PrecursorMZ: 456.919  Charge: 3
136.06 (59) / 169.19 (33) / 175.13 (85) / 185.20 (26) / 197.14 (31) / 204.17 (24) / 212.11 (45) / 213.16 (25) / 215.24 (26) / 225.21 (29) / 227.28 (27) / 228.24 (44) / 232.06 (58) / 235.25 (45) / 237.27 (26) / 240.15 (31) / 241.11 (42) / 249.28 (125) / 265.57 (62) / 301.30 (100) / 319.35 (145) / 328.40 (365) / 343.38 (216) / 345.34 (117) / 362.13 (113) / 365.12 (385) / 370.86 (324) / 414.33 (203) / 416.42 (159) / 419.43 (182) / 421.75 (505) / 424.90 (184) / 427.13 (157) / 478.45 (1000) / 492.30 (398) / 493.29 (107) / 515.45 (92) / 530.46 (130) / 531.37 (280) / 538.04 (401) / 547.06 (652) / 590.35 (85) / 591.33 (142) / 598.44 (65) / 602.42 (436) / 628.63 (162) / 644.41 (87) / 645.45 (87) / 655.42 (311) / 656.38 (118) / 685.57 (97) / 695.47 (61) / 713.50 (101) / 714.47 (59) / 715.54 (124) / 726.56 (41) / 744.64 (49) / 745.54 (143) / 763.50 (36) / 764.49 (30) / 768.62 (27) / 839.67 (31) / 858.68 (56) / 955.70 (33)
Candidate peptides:
#1 GC[Carbamidomethyl]QGKPLPKDLR | 55%
Peak annotations: y1+ 175.13; b5+ or y4+ 531.37; y5+ 628.63

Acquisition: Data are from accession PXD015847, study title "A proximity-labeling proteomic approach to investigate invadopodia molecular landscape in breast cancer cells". The sample was taken from Homo sapiens. Experimental condition: strain: MDA-MB-231; material: cells; extract: avidin pulldown of biotinylated proteins. The digest was prepared with trypsin. These spectra were measured on LTQ Orbitrap Velos. The fragment scans are low resolution (about ±0.5 m/z).